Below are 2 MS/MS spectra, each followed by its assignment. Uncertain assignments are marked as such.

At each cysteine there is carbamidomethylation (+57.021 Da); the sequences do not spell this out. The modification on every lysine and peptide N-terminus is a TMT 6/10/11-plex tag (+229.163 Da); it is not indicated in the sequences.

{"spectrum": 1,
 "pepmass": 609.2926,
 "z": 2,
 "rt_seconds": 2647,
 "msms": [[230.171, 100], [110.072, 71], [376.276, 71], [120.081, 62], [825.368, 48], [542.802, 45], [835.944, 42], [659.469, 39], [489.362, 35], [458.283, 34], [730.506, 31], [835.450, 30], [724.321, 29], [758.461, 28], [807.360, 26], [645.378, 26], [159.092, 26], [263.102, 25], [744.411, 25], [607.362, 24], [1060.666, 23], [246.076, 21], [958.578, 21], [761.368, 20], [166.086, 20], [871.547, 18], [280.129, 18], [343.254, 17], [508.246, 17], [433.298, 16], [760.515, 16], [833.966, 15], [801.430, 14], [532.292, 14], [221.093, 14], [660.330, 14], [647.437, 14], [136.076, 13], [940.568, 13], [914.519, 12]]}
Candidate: M(+15.99)MSETLNF - 55%; MM(+15.99)SETLNF - 45%
Same sequence; the site is what is uncertain.
Fragment assignments (best match): 120.08: F immonium | 166.09: y1 | 230.17: intact tag | 263.10: y2-NH3 | 280.13: y2 | 508.25: b2 | 724.32: b4 | 761.37: b5-CH4SO | 807.36: b5-H2O | 825.37: b5
Likely also present: TSNLLLSHAGILK, 3+, precursor 609.05. Ions: 376.28: y1 | 489.36: y2 | 532.29: b3 | 645.38: b4 | 659.47: y4 | 730.51: y5 | 758.46: b5 | 871.55: b6 | 958.58: b7

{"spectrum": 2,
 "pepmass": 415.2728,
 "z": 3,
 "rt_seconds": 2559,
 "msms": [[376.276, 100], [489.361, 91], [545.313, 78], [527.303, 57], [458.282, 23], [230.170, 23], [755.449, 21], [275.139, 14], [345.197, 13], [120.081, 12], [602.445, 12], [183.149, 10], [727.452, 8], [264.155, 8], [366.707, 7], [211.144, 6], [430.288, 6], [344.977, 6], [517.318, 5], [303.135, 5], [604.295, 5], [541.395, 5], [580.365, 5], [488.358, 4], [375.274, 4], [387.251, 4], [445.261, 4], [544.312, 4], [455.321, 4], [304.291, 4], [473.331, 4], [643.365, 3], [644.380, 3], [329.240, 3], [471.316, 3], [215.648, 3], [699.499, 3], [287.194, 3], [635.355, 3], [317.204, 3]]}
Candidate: DISPLLK - 75%; DLSPLLK - 10%; DISPILK - 10%; DLSPLIK - 10%
Leucine and isoleucine cannot be told apart here.
Fragment assignments (best match): 183.15: internal PL-CO | 211.14: internal PL | 230.17: intact tag | 317.20: a1 | 345.20: b1 | 376.28: y1 | 430.29: a2 | 458.28: b2 | 489.36: y2 | 517.32: a3 | 527.30: b3-H2O | 545.31: b3 | 602.45: y3 | 699.50: y4 | 727.45: a5 | 755.45: b5

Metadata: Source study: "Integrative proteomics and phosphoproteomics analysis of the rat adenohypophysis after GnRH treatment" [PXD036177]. Organism: Rattus norvegicus. Recorded for this sample: material: adenohypophysis; multiplexed conditions: negative control and GnRH (gonadorelin) treated. The proteins were cleaved with trypsin. Instrument: Q Exactive HF; fragmentation: HCD.